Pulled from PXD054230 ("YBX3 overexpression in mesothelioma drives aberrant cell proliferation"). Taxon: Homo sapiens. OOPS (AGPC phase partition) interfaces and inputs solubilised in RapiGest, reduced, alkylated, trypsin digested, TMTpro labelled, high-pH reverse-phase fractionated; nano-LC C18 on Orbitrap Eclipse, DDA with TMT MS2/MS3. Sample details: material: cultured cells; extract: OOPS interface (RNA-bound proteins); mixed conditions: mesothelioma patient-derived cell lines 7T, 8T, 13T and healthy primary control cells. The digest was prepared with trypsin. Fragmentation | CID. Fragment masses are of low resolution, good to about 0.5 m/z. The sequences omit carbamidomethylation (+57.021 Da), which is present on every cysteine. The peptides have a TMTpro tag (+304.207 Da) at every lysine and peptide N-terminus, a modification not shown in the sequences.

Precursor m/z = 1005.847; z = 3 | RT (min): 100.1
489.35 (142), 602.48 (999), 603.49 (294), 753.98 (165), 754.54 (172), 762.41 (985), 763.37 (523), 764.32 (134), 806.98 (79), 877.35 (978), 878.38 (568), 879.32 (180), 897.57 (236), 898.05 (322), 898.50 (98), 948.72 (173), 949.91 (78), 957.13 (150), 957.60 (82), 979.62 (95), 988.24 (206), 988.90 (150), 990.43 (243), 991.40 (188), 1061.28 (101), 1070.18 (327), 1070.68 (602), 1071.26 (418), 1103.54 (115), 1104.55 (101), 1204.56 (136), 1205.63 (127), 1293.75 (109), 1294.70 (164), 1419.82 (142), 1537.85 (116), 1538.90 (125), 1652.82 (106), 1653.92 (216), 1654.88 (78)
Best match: LALPPPTENSSLSSITLLDPGEHYC
Assignment confidence: 90%
Modified residues: only the fixed ones
Elemental formula: C127[13C]7H212N30[15N]2O44S
Protein: Oncostatin-M-specific receptor subunit beta (OSMR, Q99650)
Species: Homo sapiens
Neutral mass: 3014.519 Da
Residues the ladder does not order: L1-A2, P4-I15, P20-C25
Interpreted peaks: b2 (489.35), b3 (602.48), b3 isotope (603.49), b12-H2O^2+ (753.98), y6 (762.41), y6 isotope (763.37), y7 (877.35), y7 isotope (878.38), b15-H2O^2+ (897.57), b16^2+ (957.13), y8 (990.43), y8 isotope (991.40), b18-H2O^2+ (1061.28), b18^2+ (1070.18), y9 (1103.54), y9 isotope (1104.55), y10 (1204.56), y10 isotope (1205.63)